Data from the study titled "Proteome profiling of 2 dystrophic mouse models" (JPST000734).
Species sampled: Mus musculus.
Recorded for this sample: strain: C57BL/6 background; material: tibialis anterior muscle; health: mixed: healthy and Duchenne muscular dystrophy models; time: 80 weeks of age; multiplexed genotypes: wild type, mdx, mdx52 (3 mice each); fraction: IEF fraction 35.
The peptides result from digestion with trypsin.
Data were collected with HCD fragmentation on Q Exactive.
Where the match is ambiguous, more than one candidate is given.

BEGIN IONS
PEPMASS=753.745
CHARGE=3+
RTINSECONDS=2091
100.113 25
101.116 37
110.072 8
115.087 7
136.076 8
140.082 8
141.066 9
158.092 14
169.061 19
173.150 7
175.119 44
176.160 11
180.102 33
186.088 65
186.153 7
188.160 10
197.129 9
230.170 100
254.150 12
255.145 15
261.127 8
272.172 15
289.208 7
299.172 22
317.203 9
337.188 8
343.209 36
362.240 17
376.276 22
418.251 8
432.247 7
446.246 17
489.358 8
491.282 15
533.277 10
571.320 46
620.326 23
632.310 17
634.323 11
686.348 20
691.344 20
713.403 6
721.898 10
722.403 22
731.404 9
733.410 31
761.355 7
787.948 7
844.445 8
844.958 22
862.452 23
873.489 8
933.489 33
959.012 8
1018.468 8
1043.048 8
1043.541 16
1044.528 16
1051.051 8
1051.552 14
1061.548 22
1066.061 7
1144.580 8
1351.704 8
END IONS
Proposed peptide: [+229.1629]-SESTGPITVK[+229.1629]DDVEAPR
Certainty: near certain, 99%
Other candidates: n/a
Modifications: a TMT 6/10/11-plex tag on the N-terminus and a TMT 6/10/11-plex tag on K10 | Elemental formula: C91[13C]8H165N23[15N]2O34 | Calculated mass: 2258.2160 Da | Cleavages seen: 10 of 16 | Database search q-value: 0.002 | Source protein: Titin (Ttn, A2ASS6) | Position in protein: 27561-27577 | Taxon: Mus musculus | Neutral mass: 2258.213 Da | Termini: one end was not made by the enzyme | Order not fixed by the main ion series: P6-D11, V13-E14
Fragment matches:
158.092 → y1-NH3
175.119 → y1
230.170 → intact tag
255.145 → y2-NH3
272.172 → y2
289.208 → a1
317.203 → b1
343.209 → y3
418.251 → a2
446.246 → b2
533.277 → b3
571.320 → y5
634.323 → b4
686.348 → y6
691.344 → b5
844.958 → b12++
959.012 → b14++
1043.048 → b16++
1043.541 → b16++ iso1